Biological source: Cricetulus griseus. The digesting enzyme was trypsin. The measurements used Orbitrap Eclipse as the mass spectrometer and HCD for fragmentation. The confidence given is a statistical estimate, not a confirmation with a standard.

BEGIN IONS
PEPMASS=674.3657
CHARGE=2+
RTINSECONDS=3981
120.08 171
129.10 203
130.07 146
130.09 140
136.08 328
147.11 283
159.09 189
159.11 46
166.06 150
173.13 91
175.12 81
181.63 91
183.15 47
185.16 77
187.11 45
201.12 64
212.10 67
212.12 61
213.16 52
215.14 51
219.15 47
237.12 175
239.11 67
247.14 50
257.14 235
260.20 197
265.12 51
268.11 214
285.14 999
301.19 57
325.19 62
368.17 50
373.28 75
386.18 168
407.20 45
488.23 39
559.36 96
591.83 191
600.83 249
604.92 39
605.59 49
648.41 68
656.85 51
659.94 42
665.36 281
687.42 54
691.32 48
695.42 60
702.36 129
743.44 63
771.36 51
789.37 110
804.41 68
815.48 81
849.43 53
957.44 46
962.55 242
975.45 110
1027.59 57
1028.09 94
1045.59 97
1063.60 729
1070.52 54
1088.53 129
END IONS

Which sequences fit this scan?
  FHTFQQWLIK 99%

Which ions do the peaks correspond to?
imm F at 120.08 | y1-H2O at 129.10 | y1-NH3 at 130.09 | y1 at 147.11 | imm W at 159.09 | internal HT at 239.11 | a2 at 257.14 | y2 at 260.20 | b2 at 285.14 | b3-H2O at 368.17 | y3 at 373.28 | b3 at 386.18 | b7^2 at 488.23 | y4 at 559.36 | y9-H2O^2 at 591.83 | y9^2 at 600.83 | p-H2O^2 at 665.36 | y5 at 687.42 | b6-H2O at 771.36 | b6 at 789.37 | y6 at 815.48 | b7-H2O at 957.44 | y7 at 962.55 | b7 at 975.45 | y8-H2O at 1045.59 | y8 at 1063.60 | b8-H2O at 1070.52 | b8 at 1088.53

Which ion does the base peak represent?
That's b2 at m/z 285.14, in other words the first 2 residues (FH), charge 1+.

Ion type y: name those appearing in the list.
y1, y2, y3, y4, y5, y6, y7, y8 and y9.

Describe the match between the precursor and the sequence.
The calculated value is m/z 674.3640, and the resulting error is +2.5 ppm.

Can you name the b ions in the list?
b2, b3, b6, b7 and b8.